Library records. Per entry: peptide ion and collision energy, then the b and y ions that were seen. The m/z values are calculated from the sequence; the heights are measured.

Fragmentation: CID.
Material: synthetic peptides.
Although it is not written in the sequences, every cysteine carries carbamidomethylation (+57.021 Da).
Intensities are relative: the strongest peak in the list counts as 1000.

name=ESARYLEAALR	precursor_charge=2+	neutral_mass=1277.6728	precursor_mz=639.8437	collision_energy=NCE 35
#mass I assignment
288.12 25 b3
359.24 38 y3
425.21 25 b7++
430.28 538 y4
444.22 88 b4
460.73 38 b8++
496.29 62 y8++
531.81 88 y9++
552.79 25 b10++
559.32 200 y5
575.32 1000 y10++
607.28 337 b5
672.40 200 y6
720.37 75 b6
835.47 375 y7
849.41 400 b7
920.45 88 b8
991.57 200 y8
1104.57 213 b10
1149.64 12 y10

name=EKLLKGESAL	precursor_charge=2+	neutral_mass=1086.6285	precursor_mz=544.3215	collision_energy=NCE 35
#mass I assignment
258.14 148 b2
290.17 37 y3
371.23 185 b3
399.74 37 b7++
415.75 519 y8++
476.24 74 y5
478.77 1000 b9++
479.80 259 y9++
484.31 185 b4
604.33 222 y6
612.41 148 b5
717.41 222 y7
798.47 74 b7
830.50 519 y8
956.54 37 b9

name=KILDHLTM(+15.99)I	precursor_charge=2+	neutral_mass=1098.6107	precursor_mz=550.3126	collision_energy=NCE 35
#mass I assignment
242.19 33 b2
279.14 99 y2
355.27 77 b3
373.18 33 y6++
380.18 121 y3
411.25 44 b7++
429.72 33 y7++
470.30 110 b4
484.77 1000 b8++
486.27 143 y8++
607.36 66 b5
630.33 77 y5
720.44 132 b6
745.35 88 y6
821.49 165 b7
858.44 110 y7
968.52 33 b8
971.52 110 y8

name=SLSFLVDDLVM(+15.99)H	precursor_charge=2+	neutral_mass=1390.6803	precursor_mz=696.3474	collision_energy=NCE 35
#mass I assignment
201.12 10 b2
288.16 40 b3
303.11 90 y2
402.18 190 y3
435.22 40 b4
479.24 30 y8++
515.26 100 y4
548.31 180 b5
552.77 50 y9++
596.29 390 y10++
630.29 270 y5
647.38 190 b6
652.83 20 y11++
745.32 980 y6
762.40 80 b7
844.39 1000 y7
877.43 60 b8
957.47 430 y8
990.51 110 b9
1089.58 50 b10
1104.54 140 y9
1191.57 200 y10
1236.62 20 b11

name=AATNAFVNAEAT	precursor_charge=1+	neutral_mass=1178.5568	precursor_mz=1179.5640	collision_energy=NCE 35
#mass I assignment
576.28 71 b6
604.29 155 y6
675.35 250 b7
751.36 83 y7
789.39 83 b8
822.40 24 y8
860.43 298 b9
936.44 24 y9
989.47 762 b10
1037.49 48 y10
1060.51 1000 b11

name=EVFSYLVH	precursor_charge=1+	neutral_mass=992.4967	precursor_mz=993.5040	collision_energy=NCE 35
#mass I assignment
368.23 131 y3
376.19 51 b3
463.22 101 b4
531.29 121 y4
618.32 131 y5
626.28 131 b5
739.37 1000 b6
765.39 222 y6
838.43 596 b7
864.46 71 y7

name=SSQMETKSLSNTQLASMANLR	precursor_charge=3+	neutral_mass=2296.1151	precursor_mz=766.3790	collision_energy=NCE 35
#mass I assignment
288.20 120 y2
303.13 40 b3
346.18 30 y6++
381.70 10 y7++
396.68 20 b7++
402.25 340 y3
434.17 30 b4
438.24 30 y8++
440.20 50 b8++
473.28 700 y4
496.74 30 b9++
502.27 50 y9++
540.26 30 b10++
552.80 110 y10++
563.21 110 b5
597.28 50 b11++
604.32 400 y5
609.82 60 y11++
647.80 290 b12++
653.33 100 y12++
664.26 120 b6
691.36 1000 y6
709.87 460 y13++
711.83 610 b13++
753.39 60 y14++
762.39 330 y7
792.36 110 b7
803.89 600 b15++
817.44 70 y15++
847.41 370 b16++
867.96 110 y16++
875.48 660 y8
879.39 140 b8
912.93 230 b17++
948.45 440 b18++
992.47 280 b9
998.00 120 y18++
1003.54 160 y9
1005.47 360 b19++
1062.03 290 y19++
1079.50 80 b10
1104.58 60 y10
1105.55 50 y20++
1193.55 70 b11
1294.59 70 b12
1305.66 20 y12
1422.65 30 b13

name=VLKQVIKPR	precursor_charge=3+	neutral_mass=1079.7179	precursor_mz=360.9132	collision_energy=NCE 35
#mass I assignment
213.16 60 b2
257.18 10 y4++
272.17 90 y2
370.74 70 y6++
400.27 100 y3
434.79 1000 y7++
469.31 20 b4
491.33 410 y8++
513.35 50 y4
568.38 30 b5
612.42 30 y5
681.47 10 b6
740.48 40 y6

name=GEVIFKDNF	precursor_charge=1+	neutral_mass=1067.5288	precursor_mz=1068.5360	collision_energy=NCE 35
#mass I assignment
395.16 20 y3
399.22 110 b4
523.25 590 y4
546.29 300 b5
670.32 1000 y5
674.39 110 b6
783.40 380 y6
789.41 930 b7
882.47 310 y7
903.46 890 b8

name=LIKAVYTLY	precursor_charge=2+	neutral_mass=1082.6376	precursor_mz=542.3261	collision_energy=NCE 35
#mass I assignment
182.08 290 y1
227.18 90 b2
295.17 320 y2
344.72 10 b6++
355.27 40 b3
395.25 50 b7++
396.21 150 y3
426.31 50 b4
429.24 50 y7++
451.79 420 b8++
485.78 20 y8++
525.38 1000 b5
559.28 670 y4
658.34 50 y5
688.44 280 b6
729.38 60 y6
789.49 310 b7
857.48 420 y7
902.57 750 b8
970.56 20 y8

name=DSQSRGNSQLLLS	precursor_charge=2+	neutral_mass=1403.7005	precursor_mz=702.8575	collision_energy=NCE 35
#mass I assignment
416.68 10 b8++
480.71 120 b9++
537.80 260 y10++
573.36 10 y5
574.26 20 b5
593.79 1000 b11++
631.28 20 b6
645.34 20 y12++
650.34 850 b12++
660.39 10 y6
960.41 20 b9
1073.50 40 b10
1074.59 30 y10
1186.58 40 b11

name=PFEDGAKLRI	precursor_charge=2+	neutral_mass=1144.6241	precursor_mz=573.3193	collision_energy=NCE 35
#mass I assignment
245.13 370 b2
288.20 160 y2
329.22 40 y6++
373.18 20 b7++
374.17 340 b3
386.74 80 y7++
401.29 240 y3
451.26 340 y8++
489.20 760 b4
507.77 970 b9++
524.79 790 y9++
529.38 510 y4
546.22 100 b5
600.42 130 y5
617.26 100 b6
657.44 1000 y6
745.35 100 b7
772.47 650 y7
858.44 60 b8
901.51 950 y8
1048.58 170 y9

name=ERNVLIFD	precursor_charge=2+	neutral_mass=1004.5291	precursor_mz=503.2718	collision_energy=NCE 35
#mass I assignment
281.11 800 y2
363.22 40 b6++
394.20 130 y3
400.19 10 b3
436.75 640 b7++
612.35 190 b5
725.43 1000 b6
872.50 60 b7